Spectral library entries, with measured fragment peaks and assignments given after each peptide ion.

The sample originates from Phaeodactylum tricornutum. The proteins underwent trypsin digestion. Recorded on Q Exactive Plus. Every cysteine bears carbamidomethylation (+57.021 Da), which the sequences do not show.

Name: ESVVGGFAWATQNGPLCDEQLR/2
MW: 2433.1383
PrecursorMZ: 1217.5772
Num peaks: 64
175.118 44 y1
183.148 5
199.070 18 b2-H2O
201.122 6
217.081 12 b2
244.129 15
252.134 6
262.118 13 int(GGF)
280.132 5
288.202 16 y2
298.139 38 b3-H2O
316.151 26 b3
325.185 5
333.155 21 int(GGFA)
333.190 6
382.208 18 int(NGPL)
397.209 6 b4-H2O
416.262 21 y3
418.197 6
432.220 5
491.238 5
511.250 23 b6-H2O
512.245 4
519.233 10
527.297 6 y4-H2O
529.271 15
545.303 43 y4
562.274 5
618.303 5
630.311 12
658.315 17 b7-H2O
660.330 26 y5
729.352 23 b8-H2O
747.372 6 b8
786.385 5
820.359 38 y6
915.434 6 b9-H2O
933.441 12 b9
1004.477 14 b10
1030.497 43 y8
1070.494 5 y9-NH3
1087.517 83 y9
1184.533 15 y10-NH3
1201.558 76 y10
1203.575 5
1295.568 5
1311.616 6 y11-H2O
1312.602 25 y11-NH3
1313.586 13
1329.618 40 y11
1413.647 12 y12-NH3
1430.661 85 y12
1484.680 22 b15-NH3
1501.700 100 b15
1670.774 15 y14-NH3
1671.755 11
1687.782 74 y14
1741.798 5 y15-NH3
1758.825 43 y15
1905.891 11 y16
1962.903 10 y17
2002.916 5 y18-NH3
2019.950 25 y18
2020.922 33
Certainty: 99%

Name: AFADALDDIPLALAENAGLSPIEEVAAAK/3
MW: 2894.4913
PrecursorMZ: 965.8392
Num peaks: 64
201.085 15 int(AE)
201.122 7 y2-NH3
211.143 23 int(IP)
218.150 6 y2
219.111 40 b2
242.148 6 int(AGL)
243.107 7 int(NAG)
258.106 17 int(ADA)
282.178 38 int(PLA)
289.185 16 y3
290.146 13 b3
300.154 8 int(DAL)
315.127 18 int(AEN)
329.144 7
334.138 16 int(FAD)
340.185 16 int(PIE)
344.141 7 int(LDD)
360.221 32 y4
367.267 6
395.262 15 int(IPLA)
405.174 21 b4
415.180 16 int(DALD)
442.225 14
459.289 21 y5
464.259 12 y9++
466.297 14 int(PLALA)
469.224 17 int(PIEE)
476.211 24 b5
515.245 7
518.259 12
528.263 7
556.258 13
568.296 15 int(PIEEV)
589.294 16 b6
595.344 12 int(PLALAE)
607.304 17
633.283 6
639.333 12 int(PIEEVA)
643.283 6
704.318 7 b7
709.382 6
710.378 19
714.331 7
717.373 21 y7
780.416 30
797.399 6
819.347 24 b8
820.362 14
927.510 86 y9
932.427 38 b9
1014.540 100 y10
1124.566 7 b11-H2O
1127.622 20 y11
1142.573 14 b11
1184.650 67 y12
1213.596 29 b12
1214.615 22
1255.677 19 y13
1326.664 6
1364.736 6
1369.713 13 y14
1370.745 6
1371.729 6
1570.799 8
Certainty: 99%

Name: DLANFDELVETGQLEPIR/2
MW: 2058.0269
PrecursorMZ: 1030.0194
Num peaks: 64
143.117 5
144.076 12
158.092 10 y1-NH3
159.091 11
171.112 9
175.118 41 y1
183.148 13
185.128 8 int(LA)
185.164 5
186.086 14 int(AN)
197.128 5
201.123 58 a2
215.137 8
229.117 55 b2
230.115 5
245.075 11 int(DE)
254.149 9
257.159 17
262.118 13 int(NF)
263.101 9 int(FD)
268.165 5
272.171 28
288.201 5 y2
300.154 24 b3
327.166 5
358.159 11 int(DEL)
368.227 13 y3-NH3
377.145 10 int(NFD)
385.255 89 y3
386.206 5
414.196 21 b4
431.154 12
448.181 10 int(ANFD)
483.246 5
514.299 23 y4
516.245 10
544.235 9 b5-NH3
561.265 16 b5
627.376 12 y5
659.266 9 b6-NH3
755.433 10 y6
769.353 5
788.308 10 b7-NH3
799.405 5
805.336 9 b7
812.460 43 y7
826.510 10
884.385 11
913.508 64 y8
918.416 8 b8
1002.529 10
1014.580 10
1024.536 12 y9-H2O
1042.550 100 y9
1127.683 8
1141.620 86 y10
1254.700 46 y11
1365.729 9 y12-H2O
1366.705 5 y12-NH3
1383.745 26 y12
1498.773 53 y13
1597.873 9
1645.836 21 y14
1760.869 5
Certainty: 99%